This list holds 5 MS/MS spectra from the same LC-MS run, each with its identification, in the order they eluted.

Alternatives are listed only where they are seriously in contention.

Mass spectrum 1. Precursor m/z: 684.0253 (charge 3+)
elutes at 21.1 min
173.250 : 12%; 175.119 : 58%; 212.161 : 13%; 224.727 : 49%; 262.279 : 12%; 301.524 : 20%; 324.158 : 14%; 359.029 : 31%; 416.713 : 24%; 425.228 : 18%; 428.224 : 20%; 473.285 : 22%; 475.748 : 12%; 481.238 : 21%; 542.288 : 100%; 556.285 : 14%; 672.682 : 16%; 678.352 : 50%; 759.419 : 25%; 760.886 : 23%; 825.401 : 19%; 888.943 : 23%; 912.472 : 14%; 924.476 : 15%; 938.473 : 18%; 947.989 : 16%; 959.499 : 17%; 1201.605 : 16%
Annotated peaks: 175.119 is y1, 678.352 is parent-NH3+++, 759.419 is y7, 416.713 is b7-NH3++, 760.886 is b14++, 888.943 is b16++, 481.238 is b8-NH3++, 428.224 is b4, 425.228 is b7++, 938.473 is b17++, 959.499 is y9, 1201.605 is y11, 556.285 is b5
Best hit: RAAEQHRELAESAAQQVR
Assignment confidence: 90%
Modified residues: none | Calculated mass: 2049.0464 Da | Error: +3.7 ppm | Bond coverage: 8 of 17 | Protein's organism: Streptomyces peucetius

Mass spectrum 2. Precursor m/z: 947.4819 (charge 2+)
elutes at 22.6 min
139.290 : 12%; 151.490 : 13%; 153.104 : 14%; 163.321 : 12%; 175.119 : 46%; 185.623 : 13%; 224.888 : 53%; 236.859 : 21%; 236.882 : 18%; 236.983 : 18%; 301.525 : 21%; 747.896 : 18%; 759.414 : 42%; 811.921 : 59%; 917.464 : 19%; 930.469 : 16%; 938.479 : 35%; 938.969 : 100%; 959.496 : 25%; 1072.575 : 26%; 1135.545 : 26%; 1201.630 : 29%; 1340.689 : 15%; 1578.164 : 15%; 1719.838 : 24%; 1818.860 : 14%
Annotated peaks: 938.969 is parent-NH3++, 811.921 is y14++, 175.119 is y1, 759.414 is y7, 938.479 is parent-H2O++, 1201.630 is y11, 1072.575 is y10, 1135.545 is b10, 959.496 is y9, 1719.838 is b16, 917.464 is b8-H2O, 747.896 is y13++, 1340.689 is y12-NH3
Best hit: AAEQHRELAESAAQQVR
Assignment confidence: 90%
Modified residues: none | Calculated mass: 1892.9453 Da | Error: +2.1 ppm | Bond coverage: 7 of 16 | Protein's organism: Streptomyces peucetius

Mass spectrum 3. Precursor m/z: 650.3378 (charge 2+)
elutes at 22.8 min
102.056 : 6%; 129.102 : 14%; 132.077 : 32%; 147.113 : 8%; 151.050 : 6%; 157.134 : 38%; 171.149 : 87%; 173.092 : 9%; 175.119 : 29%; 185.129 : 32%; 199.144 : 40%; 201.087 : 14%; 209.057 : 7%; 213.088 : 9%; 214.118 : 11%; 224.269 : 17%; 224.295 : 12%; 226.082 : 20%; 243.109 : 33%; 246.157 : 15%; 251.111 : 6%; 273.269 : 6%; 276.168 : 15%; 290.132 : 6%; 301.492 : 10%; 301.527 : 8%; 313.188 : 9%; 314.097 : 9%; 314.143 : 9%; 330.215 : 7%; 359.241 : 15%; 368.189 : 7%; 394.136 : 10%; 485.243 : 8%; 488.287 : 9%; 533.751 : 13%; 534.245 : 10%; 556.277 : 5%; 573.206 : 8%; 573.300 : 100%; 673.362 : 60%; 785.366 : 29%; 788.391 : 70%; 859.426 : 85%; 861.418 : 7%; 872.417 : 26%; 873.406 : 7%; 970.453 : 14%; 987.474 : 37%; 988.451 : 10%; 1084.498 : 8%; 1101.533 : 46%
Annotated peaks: 171.149 is a2, 859.426 is y8, 788.391 is y7, 673.362 is y6, 1101.533 is y10, 199.144 is b2, 157.134 is int. LA-CO, 243.109 is int. NQ, 185.129 is int. LA, 175.119 is y1, 359.241 is y3, 246.157 is y2, 970.453 is y9-NH3, 214.118 is int. VN, 488.287 is y4, 313.188 is b3, 1084.498 is y10-NH3, 485.243 is y9-H2O++, 102.056 is immonium E
Best hit: VVNQADGQELAR
Assignment confidence: 99%
Modified residues: none | Calculated mass: 1298.6579 Da | Error: +2.4 ppm | Bond coverage: 9 of 11 | Protein's organism: Streptomyces peucetius

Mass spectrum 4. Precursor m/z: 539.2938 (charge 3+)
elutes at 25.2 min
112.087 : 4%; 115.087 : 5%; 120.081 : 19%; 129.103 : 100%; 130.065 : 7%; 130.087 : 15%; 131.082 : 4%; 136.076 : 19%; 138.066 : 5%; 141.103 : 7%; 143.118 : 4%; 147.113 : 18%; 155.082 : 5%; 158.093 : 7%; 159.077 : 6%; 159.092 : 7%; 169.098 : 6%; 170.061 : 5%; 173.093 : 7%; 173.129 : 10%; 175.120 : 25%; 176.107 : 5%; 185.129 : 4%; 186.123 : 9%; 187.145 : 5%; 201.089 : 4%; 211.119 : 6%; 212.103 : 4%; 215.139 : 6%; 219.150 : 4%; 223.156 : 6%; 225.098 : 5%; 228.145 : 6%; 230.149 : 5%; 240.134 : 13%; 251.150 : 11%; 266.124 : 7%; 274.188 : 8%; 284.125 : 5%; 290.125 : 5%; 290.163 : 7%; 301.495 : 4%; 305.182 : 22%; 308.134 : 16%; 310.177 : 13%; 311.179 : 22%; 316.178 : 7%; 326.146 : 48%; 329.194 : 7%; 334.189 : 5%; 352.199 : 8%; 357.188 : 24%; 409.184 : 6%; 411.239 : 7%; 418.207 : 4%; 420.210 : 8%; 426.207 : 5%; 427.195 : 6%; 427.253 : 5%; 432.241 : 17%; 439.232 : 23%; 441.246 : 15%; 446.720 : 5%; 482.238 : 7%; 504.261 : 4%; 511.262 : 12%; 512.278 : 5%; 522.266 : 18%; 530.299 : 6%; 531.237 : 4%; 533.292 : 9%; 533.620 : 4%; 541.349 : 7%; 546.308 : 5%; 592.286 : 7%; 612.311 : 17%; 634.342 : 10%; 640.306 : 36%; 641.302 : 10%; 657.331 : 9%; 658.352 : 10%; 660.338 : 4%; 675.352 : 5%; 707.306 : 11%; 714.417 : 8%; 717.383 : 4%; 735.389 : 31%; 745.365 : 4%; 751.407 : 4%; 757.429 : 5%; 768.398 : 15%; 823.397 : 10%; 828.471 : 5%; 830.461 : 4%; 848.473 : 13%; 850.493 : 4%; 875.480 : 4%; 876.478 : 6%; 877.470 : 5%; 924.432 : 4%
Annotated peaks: 129.103 is y1-H2O, 640.306 is b6, 735.389 is y7, 357.188 is b3, 305.182 is y3, 147.113 is y1, 432.241 is b8-H2O++, 612.311 is a6, 768.398 is b7, 441.246 is b8++, 130.087 is y1-NH3, 848.473 is y8, 511.262 is b5, 634.342 is y6, 533.292 is y5, 420.210 is y4, 329.194 is a3, 211.119 is b2-NH3, 228.145 is b2, 284.125 is int. EPG, 230.149 is y2-H2O, 533.620 is parent-NH3+++, 112.087 is immonium R-NH3, 717.383 is y7-H2O, 830.461 is y8-H2O
Best hit: RAEPGEKLTTLDGTK
Assignment confidence: 99%
Modified residues: none | Calculated mass: 1614.8577 Da | Error: +1.2 ppm | Bond coverage: 11 of 14 | Protein's organism: Streptomyces peucetius

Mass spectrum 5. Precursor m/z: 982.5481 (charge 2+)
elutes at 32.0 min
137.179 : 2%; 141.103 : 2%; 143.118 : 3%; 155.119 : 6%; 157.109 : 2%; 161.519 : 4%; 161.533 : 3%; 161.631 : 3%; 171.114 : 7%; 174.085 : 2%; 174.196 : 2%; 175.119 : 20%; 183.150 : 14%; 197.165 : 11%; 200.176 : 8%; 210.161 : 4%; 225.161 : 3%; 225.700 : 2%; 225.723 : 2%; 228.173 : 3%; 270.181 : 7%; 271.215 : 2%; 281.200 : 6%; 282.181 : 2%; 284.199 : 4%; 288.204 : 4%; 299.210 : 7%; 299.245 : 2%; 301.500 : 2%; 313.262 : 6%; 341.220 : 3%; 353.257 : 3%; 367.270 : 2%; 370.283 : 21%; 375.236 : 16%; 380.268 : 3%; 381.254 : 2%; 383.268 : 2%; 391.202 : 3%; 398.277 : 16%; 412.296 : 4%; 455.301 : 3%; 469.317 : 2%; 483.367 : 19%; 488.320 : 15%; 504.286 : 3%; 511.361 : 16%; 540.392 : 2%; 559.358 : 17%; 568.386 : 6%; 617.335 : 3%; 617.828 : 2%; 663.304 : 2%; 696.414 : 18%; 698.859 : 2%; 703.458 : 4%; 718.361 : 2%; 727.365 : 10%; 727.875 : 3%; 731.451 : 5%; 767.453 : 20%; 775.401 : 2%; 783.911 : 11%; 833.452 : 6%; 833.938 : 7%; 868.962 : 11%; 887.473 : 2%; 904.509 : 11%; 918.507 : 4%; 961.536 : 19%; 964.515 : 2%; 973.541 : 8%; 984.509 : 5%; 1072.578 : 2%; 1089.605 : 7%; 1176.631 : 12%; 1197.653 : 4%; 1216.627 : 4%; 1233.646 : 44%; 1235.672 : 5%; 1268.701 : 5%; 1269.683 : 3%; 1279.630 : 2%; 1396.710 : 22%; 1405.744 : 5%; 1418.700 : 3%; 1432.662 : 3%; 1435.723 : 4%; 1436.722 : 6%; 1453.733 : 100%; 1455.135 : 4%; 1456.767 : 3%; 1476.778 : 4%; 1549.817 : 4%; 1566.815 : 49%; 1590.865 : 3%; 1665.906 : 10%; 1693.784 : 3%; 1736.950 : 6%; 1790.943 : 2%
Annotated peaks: 1453.733 is y14, 1566.815 is y15, 1233.646 is y12, 1396.710 is y13, 370.283 is a4, 175.119 is y1, 767.453 is y7, 483.367 is a5, 961.536 is y9, 696.414 is y6, 559.358 is y5, 398.277 is b4, 375.236 is y3, 511.361 is b5, 488.320 is y4, 1176.631 is y11, 868.962 is y17++, 904.509 is y8, 783.911 is y15++, 1665.906 is y16, 727.365 is y14++, 200.176 is a2, 973.541 is parent-H2O++, 270.181 is int. VAV, 171.114 is int. VA, 299.210 is b3, 1089.605 is y10, 1436.722 is y14-NH3, 1736.950 is y17, 833.452 is y16++, 568.386 is b6, 281.200 is b3-H2O, 731.451 is b7, 1405.744 is b14, 1216.627 is y12-NH3, 210.161 is b2-H2O, 1197.653 is b12, 284.199 is int. AVI, 918.507 is y18++, 288.204 is y2, 1476.778 is b15, 1435.723 is y14-H2O, 1549.817 is y15-NH3, 617.335 is y12++, 341.220 is int. AVIG, 380.268 is b4-H2O, 391.202 is int. IGYG, 228.173 is b2, 143.118 is int. VA-CO, 381.254 is b4-NH3, 718.361 is y14-H2O++, 282.181 is b3-NH3, 157.109 is y1-H2O, 383.268 is int. VAVI, 1072.578 is y10-NH3, 698.859 is y13++, 887.473 is y8-NH3, 775.401 is y15-NH3++, 540.392 is a6, 271.215 is a3
Best hit: KVAVIGYGSQGHAHALSLR
Assignment confidence: 99%
Modified residues: none | Calculated mass: 1963.0752 Da | Error: +3.3 ppm | Bond coverage: 18 of 18 | Protein's organism: Streptomyces peucetius

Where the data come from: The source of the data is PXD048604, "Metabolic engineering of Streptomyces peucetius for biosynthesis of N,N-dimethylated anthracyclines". The specimen is from Streptomyces peucetius subsp. caesius. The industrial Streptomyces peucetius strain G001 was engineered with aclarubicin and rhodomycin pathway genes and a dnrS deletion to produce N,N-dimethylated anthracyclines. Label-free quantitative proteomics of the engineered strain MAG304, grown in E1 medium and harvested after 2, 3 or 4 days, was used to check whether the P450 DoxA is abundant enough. Enzyme: trypsin. Instrument = Q Exactive HF; fragmentation = HCD.